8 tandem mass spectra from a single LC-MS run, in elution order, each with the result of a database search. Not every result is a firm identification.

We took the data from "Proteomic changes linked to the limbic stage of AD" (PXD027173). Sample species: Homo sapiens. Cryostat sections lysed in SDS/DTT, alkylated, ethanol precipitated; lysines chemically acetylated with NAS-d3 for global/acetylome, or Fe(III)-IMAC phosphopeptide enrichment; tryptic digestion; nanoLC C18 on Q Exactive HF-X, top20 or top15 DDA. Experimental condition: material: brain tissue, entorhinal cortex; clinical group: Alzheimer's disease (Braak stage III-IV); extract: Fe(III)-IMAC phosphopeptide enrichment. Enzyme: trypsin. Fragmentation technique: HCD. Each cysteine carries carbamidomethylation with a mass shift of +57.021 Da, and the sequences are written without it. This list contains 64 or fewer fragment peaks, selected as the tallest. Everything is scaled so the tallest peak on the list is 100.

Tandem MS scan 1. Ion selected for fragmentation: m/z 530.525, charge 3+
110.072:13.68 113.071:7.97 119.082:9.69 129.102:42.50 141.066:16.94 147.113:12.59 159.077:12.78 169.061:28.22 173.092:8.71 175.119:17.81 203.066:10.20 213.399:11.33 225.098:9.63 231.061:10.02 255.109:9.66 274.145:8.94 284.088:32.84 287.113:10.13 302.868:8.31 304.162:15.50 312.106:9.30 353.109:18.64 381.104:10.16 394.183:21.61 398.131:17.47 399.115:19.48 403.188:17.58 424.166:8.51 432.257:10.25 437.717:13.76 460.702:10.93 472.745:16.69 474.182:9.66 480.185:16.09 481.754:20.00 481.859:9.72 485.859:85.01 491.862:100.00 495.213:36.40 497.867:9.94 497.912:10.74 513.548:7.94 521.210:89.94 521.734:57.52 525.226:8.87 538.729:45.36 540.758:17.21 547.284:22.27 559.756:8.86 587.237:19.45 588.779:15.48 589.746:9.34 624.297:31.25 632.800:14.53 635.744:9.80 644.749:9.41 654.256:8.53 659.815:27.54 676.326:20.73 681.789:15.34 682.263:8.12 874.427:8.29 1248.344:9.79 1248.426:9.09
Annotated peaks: 538.73 (y9-H3PO4²⁺) | 495.21 (y8-H3PO4²⁺) | 284.09 (b3-NH3) | 169.06 (b2-NH3) | 547.28 (y4) | 394.18 (y6-H2O²⁺) | 676.33 (y5) | 399.12 (b4-NH3) | 175.12 (y1) | 403.19 (y6²⁺) | 398.13 (b4-H2O) | 304.16 (y2) | 460.70 (y7²⁺) | 432.26 (y3) | 497.87 (parent-H3PO4³⁺) | 274.15 (y4²⁺) | 682.26 (y12-H3PO4²⁺)
Peptide candidates:
#1 QGDDSS(+79.97)DEEDKER 0.95
Formula: C56H89N18O34P; Species: Homo sapiens; Neutral mass: 1588.553 Da

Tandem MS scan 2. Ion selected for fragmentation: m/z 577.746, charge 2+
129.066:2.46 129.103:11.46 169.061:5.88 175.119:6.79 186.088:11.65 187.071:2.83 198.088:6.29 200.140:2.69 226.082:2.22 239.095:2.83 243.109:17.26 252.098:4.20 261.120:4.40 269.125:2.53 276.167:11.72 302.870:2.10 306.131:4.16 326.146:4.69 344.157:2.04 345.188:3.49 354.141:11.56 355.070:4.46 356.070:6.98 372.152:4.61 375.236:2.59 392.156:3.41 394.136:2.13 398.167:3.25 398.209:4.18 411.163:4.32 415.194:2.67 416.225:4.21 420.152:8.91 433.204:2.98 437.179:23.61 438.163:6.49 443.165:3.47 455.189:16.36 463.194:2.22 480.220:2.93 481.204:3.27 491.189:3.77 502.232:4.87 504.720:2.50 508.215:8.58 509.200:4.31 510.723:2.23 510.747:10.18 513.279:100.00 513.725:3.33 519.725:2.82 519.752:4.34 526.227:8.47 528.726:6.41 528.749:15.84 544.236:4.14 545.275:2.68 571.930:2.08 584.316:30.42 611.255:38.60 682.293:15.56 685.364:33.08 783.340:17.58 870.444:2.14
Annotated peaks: 513.28 (y5-H3PO4) | 611.26 (y5) | 685.36 (y7-H3PO4) | 584.32 (y6-H3PO4) | 783.34 (y7) | 243.11 (int. GGQ) | 455.19 (b5-H2O) | 682.29 (y6) | 276.17 (y2) | 186.09 (int. GQ) | 354.14 (b4-H2O) | 526.23 (b6-H2O) | 175.12 (y1) | 169.06 (b2-H2O) | 372.15 (b4) | 416.23 (y4-H3PO4) | 306.13 (y5²⁺) | 544.24 (b6) | 345.19 (y3-H3PO4) | 443.17 (y3) | 187.07 (b2) | 226.08 (b3-H2O) | 870.44 (y9-H3PO4) | 344.16 (a4)
Peptide candidates:
#1 EGGQTAPAS(+79.97)TR 0.95
Formula: C42H72N15O21P; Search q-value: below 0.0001; Neutral mass: 1153.477 Da

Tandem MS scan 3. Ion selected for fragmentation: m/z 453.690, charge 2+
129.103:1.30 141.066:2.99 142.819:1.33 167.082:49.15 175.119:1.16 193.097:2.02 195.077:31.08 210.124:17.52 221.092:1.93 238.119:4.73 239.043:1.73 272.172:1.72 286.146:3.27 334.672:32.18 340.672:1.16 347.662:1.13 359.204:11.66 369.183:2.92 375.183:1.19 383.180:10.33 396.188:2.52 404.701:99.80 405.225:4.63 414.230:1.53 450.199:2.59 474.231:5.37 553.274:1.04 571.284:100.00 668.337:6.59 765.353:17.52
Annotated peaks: 571.28 (y5) | 404.70 (parent-H3PO4²⁺) | 334.67 (y6²⁺) | 359.20 (y3) | 668.34 (y6) | 474.23 (y4) | 238.12 (b3-H3PO4) | 286.15 (y5²⁺) | 141.07 (b2-H3PO4) | 369.18 (y7-H3PO4²⁺) | 450.20 (b5-H3PO4) | 239.04 (b2) | 272.17 (y2) | 175.12 (y1) | 553.27 (y5-H2O)
Peptide candidates:
#1 AS(+79.97)PPDSPR 0.99
Formula: C34H56N11O16P; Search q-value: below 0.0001; Species: Homo sapiens; Neutral mass: 905.365 Da

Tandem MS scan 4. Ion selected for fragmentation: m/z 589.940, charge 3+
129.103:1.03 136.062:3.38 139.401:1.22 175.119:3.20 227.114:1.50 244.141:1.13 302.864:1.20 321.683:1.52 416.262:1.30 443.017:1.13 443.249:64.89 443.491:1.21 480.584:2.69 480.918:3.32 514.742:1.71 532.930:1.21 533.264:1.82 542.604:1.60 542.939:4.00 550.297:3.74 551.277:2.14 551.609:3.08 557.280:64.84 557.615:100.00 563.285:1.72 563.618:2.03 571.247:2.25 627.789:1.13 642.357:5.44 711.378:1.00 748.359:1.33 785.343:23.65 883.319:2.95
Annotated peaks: 557.62 (parent-H3PO4³⁺+i) | 443.25 (y7²⁺) | 557.28 (parent-H3PO4³⁺) | 785.34 (b7-H3PO4) | 642.36 (y5) | 550.30 (y9²⁺) | 175.12 (y1) | 883.32 (b7) | 571.25 (b5-H3PO4) | 514.74 (b9-H3PO4²⁺) | 321.68 (y5²⁺) | 748.36 (b13-H3PO4²⁺) | 416.26 (y3) | 244.14 (int. SR) | 627.79 (b11-H3PO4²⁺)
Peptide candidates:
#1 TES(+79.97)RDVDSRPEIQR 0.55
#2 T(+79.97)ESRDVDSRPEIQR 0.35
Localization is not certain.
Species: Homo sapiens; Neutral mass: 1766.798 Da

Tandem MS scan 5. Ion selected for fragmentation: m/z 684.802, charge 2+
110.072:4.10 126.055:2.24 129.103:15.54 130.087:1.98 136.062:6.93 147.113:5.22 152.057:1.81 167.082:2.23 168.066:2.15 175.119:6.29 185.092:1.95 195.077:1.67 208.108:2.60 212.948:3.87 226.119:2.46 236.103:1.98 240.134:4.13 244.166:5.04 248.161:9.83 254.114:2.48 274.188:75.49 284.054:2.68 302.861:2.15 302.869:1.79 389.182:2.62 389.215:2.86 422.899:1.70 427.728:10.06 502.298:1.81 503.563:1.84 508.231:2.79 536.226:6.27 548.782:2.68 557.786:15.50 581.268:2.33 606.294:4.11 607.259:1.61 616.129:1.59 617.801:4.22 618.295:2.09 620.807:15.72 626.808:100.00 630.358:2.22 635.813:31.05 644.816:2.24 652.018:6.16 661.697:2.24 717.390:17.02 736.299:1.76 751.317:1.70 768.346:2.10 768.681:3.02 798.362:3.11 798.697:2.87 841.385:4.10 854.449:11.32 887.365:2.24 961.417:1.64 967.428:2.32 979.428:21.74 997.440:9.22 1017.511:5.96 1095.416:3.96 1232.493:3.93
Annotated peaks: 274.19 (y2) | 635.81 (parent-H3PO4²⁺) | 717.39 (y6) | 557.79 (y9²⁺) | 854.45 (y7) | 427.73 (y7²⁺) | 997.44 (b9-H3PO4) | 175.12 (y1) | 1017.51 (y8) | 110.07 (H immonium) | 1095.42 (b9) | 389.22 (y3) | 548.78 (y9-H2O²⁺) | 254.11 (b3-H3PO4) | 630.36 (y5) | 502.30 (y4)
Peptide candidates:
#1 SS(+79.97)PYHSQLDVR 0.50
#2 S(+79.97)SPYHSQLDVR 0.50
Localization is not certain.
Species: Homo sapiens; Neutral mass: 1367.589 Da

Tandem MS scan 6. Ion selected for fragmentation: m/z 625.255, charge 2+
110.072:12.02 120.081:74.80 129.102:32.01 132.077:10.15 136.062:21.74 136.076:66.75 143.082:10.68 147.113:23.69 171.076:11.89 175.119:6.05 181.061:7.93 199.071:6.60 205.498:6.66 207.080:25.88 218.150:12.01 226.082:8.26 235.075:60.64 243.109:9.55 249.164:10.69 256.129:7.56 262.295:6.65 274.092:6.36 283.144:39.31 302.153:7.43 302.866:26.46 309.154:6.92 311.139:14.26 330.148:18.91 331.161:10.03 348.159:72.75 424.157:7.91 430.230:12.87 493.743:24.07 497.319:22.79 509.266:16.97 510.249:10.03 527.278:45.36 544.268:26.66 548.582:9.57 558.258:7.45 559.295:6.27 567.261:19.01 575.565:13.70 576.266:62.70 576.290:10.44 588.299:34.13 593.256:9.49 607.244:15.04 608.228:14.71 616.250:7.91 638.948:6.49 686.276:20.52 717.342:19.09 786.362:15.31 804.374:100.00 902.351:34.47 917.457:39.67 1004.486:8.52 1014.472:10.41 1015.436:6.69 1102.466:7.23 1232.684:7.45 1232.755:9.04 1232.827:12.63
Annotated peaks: 804.37 (y8-H3PO4) | 348.16 (b3) | 576.27 (parent-H3PO4²⁺) | 235.08 (b2) | 917.46 (y9-H3PO4) | 902.35 (y8) | 588.30 (y6-H3PO4) | 129.10 (y1-H2O) | 207.08 (a2) | 147.11 (y1) | 686.28 (y6) | 717.34 (y7-H3PO4) | 330.15 (b3-H2O) | 430.23 (y4-H3PO4) | 171.08 (b2-CH4SO) | 331.16 (y3-H3PO4) | 593.26 (parent-CH4SO²⁺) | 1004.49 (y10-H3PO4) | 616.25 (parent-H2O²⁺) | 1102.47 (y10) | 1015.44 (y9)
Peptide candidates:
#1 M(+15.99)SISEGTVS(+79.97)DK 0.98
Formula: C46H81N12O24PS; Species: Homo sapiens; Neutral mass: 1248.495 Da

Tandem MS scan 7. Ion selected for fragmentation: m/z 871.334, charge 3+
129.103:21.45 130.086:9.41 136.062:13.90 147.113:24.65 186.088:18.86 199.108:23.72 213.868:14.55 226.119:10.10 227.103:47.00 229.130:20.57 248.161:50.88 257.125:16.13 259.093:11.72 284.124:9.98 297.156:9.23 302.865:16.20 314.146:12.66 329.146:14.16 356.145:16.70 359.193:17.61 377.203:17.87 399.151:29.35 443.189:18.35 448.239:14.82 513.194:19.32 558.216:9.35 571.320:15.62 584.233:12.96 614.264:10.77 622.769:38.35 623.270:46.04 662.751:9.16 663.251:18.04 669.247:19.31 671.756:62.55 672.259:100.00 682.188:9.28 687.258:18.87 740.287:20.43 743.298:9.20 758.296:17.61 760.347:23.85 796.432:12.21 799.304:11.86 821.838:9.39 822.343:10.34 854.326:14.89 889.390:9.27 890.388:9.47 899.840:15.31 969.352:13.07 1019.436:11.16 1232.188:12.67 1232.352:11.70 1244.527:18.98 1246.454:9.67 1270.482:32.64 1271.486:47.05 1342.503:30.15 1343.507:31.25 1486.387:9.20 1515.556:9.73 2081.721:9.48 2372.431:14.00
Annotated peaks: 672.26 (y11²⁺+i) | 671.76 (y11²⁺) | 248.16 (y2) | 1271.49 (b15+i) | 227.10 (int. PE) | 623.27 (y11-H3PO4²⁺+i) | 622.77 (y11-H3PO4²⁺) | 1270.48 (b15) | 1343.51 (y11+i) | 1342.50 (y11) | 399.15 (int. PEGD) | 147.11 (y1) | 760.35 (y7-H3PO4) | 199.11 (int. PE-CO) | 129.10 (y1-H2O) | 229.13 (a4) | 740.29 (b9-H2O) | 669.25 (b8-H2O) | 1244.53 (y11-H3PO4) | 687.26 (b8) | 186.09 (b3) | 443.19 (b6) | 377.20 (y3) | 359.19 (y3-H2O) | 758.30 (b9) | 356.15 (int. PEE) | 257.13 (b4) | 854.33 (b11-H2O) | 448.24 (y4) | 329.15 (int. QAE) | 969.35 (y8-H2O) | 314.15 (b5) | 259.09 (int. EE) | 822.34 (y15-H3PO4²⁺+i) | 284.12 (int. GPE) | 890.39 (y8-H3PO4+i) | 130.09 (y1-NH3) | 821.84 (y15-H3PO4²⁺) | 558.22 (b7) | 889.39 (y8-H3PO4) | 743.30 (y6) | 662.75 (y11-H2O²⁺)
Peptide candidates:
#1 GGAAGEDEAGGPEGDPEEEDS(+79.97)QAETK 0.99
Formula: C99H151N28O53P; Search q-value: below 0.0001; Species: Homo sapiens; Neutral mass: 2610.980 Da

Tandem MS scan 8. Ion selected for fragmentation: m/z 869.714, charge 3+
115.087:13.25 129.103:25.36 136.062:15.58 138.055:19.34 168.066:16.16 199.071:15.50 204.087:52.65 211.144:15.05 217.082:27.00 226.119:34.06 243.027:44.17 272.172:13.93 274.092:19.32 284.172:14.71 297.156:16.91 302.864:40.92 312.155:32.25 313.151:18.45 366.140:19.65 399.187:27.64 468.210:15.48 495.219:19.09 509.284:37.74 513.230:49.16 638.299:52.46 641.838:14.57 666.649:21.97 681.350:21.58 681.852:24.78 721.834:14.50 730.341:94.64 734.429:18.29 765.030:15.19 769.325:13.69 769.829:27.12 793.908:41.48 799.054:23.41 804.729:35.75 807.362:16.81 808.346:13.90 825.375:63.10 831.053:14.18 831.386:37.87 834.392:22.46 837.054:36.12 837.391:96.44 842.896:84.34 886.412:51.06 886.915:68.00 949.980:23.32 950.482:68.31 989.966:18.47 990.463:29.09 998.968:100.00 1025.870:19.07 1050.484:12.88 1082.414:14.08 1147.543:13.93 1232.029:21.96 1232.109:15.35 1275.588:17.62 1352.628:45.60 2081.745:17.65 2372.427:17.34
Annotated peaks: 998.97 (y17²⁺) | 837.39 (parent-H3PO4³⁺+i) | 730.34 (y12²⁺) | 842.90 (y14²⁺) | 886.92 (y15²⁺+i) | 825.38 (b8-H3PO4) | 638.30 (y10²⁺) | 886.41 (y15²⁺) | 513.23 (b5-H3PO4) | 793.91 (y14-H3PO4²⁺) | 509.28 (y4) | 837.05 (parent-H3PO4³⁺) | 226.12 (int. PQ) | 312.16 (b3-H2O) | 990.46 (y17-NH3²⁺) | 399.19 (b4-H3PO4) | 217.08 (b2) | 129.10 (y1-H2O) | 681.85 (y12-H3PO4²⁺+i) | 949.98 (y17-H3PO4²⁺) | 681.35 (y12-H3PO4²⁺) | 989.97 (y17-H2O²⁺) | 313.15 (int. PQS) | 734.43 (y6) | 1275.59 (y10) | 199.07 (b2-H2O) | 284.17 (y2) | 721.83 (y12-NH3²⁺) | 1147.54 (b11-H3PO4) | 1050.48 (b10-H3PO4)
Peptide candidates:
#1 DTLS(+79.97)NPQSPQPSPYNS(+79.97)PKPQHK 0.90
#2 DT(+79.97)LSNPQSPQPSPYNS(+79.97)PKPQHK 0.05
Localization is not certain.
Formula: C106H165N31O42P2; Species: Homo sapiens; Neutral mass: 2606.120 Da